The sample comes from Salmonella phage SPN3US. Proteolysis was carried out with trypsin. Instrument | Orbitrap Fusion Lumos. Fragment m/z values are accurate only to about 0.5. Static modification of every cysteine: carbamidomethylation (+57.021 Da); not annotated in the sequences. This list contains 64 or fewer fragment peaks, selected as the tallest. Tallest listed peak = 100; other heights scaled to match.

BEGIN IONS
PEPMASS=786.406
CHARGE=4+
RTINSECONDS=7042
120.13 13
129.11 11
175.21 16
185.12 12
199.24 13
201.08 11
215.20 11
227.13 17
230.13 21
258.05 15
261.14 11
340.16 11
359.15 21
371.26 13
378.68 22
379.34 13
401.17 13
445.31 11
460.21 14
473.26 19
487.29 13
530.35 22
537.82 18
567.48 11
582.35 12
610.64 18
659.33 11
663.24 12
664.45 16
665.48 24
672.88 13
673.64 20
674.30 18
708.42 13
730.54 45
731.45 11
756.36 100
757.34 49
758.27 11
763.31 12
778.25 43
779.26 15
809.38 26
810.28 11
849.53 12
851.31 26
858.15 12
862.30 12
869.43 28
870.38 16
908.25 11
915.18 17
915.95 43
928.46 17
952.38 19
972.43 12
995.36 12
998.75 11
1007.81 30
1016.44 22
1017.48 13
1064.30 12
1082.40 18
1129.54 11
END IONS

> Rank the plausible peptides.
1. DPHHYQPGQGTQLLQEIALM(+15.99)LPELLER (high, 99%)

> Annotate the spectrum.
185.12,a2+
378.68,y6++
487.29,b4+ or b13+++
530.35,y4+
659.33,y5+
730.54,b13++
756.36,y6+
757.34,y6+ isotope
778.25,b6+
779.26,b6+ isotope
869.43,y7+
870.38,y7+ isotope
972.43,b17++
1016.44,y8+
1017.48,y8+ isotope
1064.30,b19++
1129.54,y9+